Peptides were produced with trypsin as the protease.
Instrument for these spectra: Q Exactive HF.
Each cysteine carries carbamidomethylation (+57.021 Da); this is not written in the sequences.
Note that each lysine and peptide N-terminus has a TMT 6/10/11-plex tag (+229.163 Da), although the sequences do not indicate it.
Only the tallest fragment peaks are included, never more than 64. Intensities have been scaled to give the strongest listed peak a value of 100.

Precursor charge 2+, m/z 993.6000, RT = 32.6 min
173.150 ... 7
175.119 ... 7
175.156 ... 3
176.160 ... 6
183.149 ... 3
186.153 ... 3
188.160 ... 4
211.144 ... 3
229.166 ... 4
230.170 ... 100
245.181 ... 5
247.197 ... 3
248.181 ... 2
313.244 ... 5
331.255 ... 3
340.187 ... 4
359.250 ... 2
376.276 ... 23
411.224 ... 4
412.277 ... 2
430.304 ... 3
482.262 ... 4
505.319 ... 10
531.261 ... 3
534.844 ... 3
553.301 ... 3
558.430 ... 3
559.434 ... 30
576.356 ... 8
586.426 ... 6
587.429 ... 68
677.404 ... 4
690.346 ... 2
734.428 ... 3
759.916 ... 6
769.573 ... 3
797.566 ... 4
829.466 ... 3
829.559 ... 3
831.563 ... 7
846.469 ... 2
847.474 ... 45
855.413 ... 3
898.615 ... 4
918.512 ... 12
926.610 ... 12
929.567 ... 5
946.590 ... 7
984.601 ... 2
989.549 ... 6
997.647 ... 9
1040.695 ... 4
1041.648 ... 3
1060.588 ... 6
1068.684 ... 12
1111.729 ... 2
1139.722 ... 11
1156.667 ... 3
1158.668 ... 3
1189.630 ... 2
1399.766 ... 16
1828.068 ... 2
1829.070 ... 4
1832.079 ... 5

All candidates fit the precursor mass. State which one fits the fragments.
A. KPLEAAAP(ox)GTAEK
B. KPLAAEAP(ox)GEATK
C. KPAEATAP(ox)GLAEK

Answer: A

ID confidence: good, 90%
Peak assignments: 230.170: cleaved tag | 587.429: b1 | 847.474: y6 | 559.434: a1 | 376.276: y1 | 1399.766: y12 | 1068.684: b6 | 926.610: b4 | 918.512: y7 | 1139.722: b7 | 505.319: y2 | 997.647: b5 | 576.356: y3 | 989.549: y8 | 1060.588: y9 | 411.224: int(PLEA) | 797.566: b3 | 340.187: int(PLE) | 898.615: a4 | 677.404: y4 | 482.262: int(PLEAA) | 1040.695: a6 | 769.573: a3 | 829.466: y6-H2O | 553.301: int(PLEAAA) | 211.144: int(PL) | 183.149: int(PL-CO) | 534.844: b6^2 | 734.428: y5 | 1111.729: a7 | 359.250: y1-NH3 | 1189.630: y10 | 984.601: precursor-H2O^2